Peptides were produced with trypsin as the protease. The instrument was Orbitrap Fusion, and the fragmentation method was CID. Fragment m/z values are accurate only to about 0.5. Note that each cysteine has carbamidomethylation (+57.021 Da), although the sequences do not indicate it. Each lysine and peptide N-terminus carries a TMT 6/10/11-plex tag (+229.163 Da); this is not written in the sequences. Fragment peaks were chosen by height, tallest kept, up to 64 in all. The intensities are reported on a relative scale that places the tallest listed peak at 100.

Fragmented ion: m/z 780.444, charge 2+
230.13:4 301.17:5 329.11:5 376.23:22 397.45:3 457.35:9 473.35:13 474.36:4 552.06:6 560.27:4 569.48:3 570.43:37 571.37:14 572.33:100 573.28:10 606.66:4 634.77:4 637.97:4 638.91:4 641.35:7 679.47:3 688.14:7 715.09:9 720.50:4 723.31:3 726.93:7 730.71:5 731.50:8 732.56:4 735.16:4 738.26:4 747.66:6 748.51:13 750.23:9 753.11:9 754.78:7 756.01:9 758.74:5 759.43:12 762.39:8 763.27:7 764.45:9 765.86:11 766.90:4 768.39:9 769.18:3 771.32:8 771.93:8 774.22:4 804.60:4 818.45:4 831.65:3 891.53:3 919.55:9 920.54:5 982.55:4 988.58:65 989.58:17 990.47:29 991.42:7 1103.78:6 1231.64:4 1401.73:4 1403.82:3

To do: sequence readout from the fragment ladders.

The precursor, m/z 780.444 with charge state 2+, has neutral mass 1558.873 Da.

From a start of water plus a proton (19.018), the y ions read from the C-terminal end:
y1 376.23: +357.21 = K(+229.16)
y2 473.35: +97.12 = P
y3 570.43: +97.08 = P
y5 804.60: +234.17 = a gap that fits A + Y, or F + S, or H + P, or M(+15.99) + S (order open)
y7 988.58: +183.98 = a gap that fits A + L/I, or P + S (order open)
y9 1231.64: +243.06 = a gap that fits D + Q, or E + N, or G + W, or R + S (order open)
Interval from the last y ion to the full peptide (MH+): 328.24 = V with the terminal +229.16

The b series goes from the N-terminus, and its starting value is a proton (1.007):
b1 329.11: +328.10 = V with the terminal +229.16
b2 457.35: +128.24 = Q
b3 572.33: +114.98 = D
b? 919.55: +347.22 = a gap (residues unknown)
b? 990.47: +70.92 = A
From the final b ion to the full peptide (MH+, water subtracted): 551.40 = a gap (residues unknown)

The complement of y 804.60 lies 163.26 from b 919.55: Y

From these steps alone: VQD[183.98]YAPPK.

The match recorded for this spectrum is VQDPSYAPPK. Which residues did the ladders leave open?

PS weighs 184.085, for the gap of 183.98.
Total: 1558.876 Da calculated, 1558.873 Da from the precursor.

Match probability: 99%
Peak assignments: 376.23 (y1), 473.35 (y2), 570.43 (y3), 804.60 (y5), 988.58 (y7), 1231.64 (y9), 329.11 (b1), 457.35 (b2), 572.33 (b3), 919.55 (b6), 990.47 (b7), 301.17 (a1), 771.32 (prec-H2O++), 474.36 (y2 iso1), 571.37 (y3 iso1), 573.28 (b3 iso1), 920.54 (b6 iso1), 989.58 (y7 iso1), 991.42 (b7 iso1)